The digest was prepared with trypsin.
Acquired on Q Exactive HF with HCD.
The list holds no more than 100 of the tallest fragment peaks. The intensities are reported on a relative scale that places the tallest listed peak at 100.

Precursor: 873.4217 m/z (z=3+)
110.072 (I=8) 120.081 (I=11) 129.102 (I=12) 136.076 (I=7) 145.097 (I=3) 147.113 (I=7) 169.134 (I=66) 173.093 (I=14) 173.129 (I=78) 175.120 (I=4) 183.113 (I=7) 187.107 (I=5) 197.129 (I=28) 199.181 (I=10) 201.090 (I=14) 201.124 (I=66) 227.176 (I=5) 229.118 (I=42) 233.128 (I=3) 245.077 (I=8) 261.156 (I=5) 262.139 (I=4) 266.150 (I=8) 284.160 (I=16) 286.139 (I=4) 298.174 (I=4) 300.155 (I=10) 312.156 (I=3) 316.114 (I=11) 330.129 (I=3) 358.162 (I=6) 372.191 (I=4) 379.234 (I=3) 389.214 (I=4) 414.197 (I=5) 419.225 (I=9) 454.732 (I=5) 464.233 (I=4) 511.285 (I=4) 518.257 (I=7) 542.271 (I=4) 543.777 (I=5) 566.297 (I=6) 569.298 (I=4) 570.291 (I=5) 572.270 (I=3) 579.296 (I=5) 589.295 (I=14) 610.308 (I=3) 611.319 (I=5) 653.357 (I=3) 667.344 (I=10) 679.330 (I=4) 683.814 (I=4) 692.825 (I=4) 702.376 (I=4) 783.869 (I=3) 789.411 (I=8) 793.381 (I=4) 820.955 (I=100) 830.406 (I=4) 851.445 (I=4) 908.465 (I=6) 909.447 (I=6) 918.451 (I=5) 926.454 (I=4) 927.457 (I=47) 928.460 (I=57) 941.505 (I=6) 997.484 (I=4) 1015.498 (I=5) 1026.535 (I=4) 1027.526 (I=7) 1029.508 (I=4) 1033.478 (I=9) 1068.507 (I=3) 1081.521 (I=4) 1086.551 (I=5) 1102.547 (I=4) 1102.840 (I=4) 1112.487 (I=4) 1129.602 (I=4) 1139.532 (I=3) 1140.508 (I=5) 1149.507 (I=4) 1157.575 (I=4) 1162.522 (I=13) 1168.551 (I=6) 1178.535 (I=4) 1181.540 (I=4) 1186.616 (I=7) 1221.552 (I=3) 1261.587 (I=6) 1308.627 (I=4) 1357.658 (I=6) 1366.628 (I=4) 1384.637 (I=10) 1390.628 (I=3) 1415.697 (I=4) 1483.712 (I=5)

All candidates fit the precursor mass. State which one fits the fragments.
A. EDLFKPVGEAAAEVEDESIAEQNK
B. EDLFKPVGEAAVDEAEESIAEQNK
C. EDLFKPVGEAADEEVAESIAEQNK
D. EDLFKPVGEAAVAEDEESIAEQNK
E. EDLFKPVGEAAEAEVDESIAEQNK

The answer is A, EDLFKPVGEAAAEVEDESIAEQNK.

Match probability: 98%
What each peak is: 147.113 (y1); 261.156 (y2); 389.214 (y3); 518.257 (y4); 589.295 (y5); 702.376 (y6); 789.411 (y7); 918.451 (y8); 1033.478 (y9); 1162.522 (y10); 1261.587 (y11); 1390.628 (y12); 830.406 (y23+++); 245.077 (b2); 358.162 (b3); 1015.498 (b9); 1086.551 (b10); 543.777 (b10++); 1157.575 (b11); 579.296 (b11++); 1357.658 (b13); 679.330 (b13++); 793.381 (b15++); 129.102 (y1-H2O); 372.191 (y3-NH3); 572.270 (y5-NH3); 570.291 (b11-H2O++); 120.081 (imm F)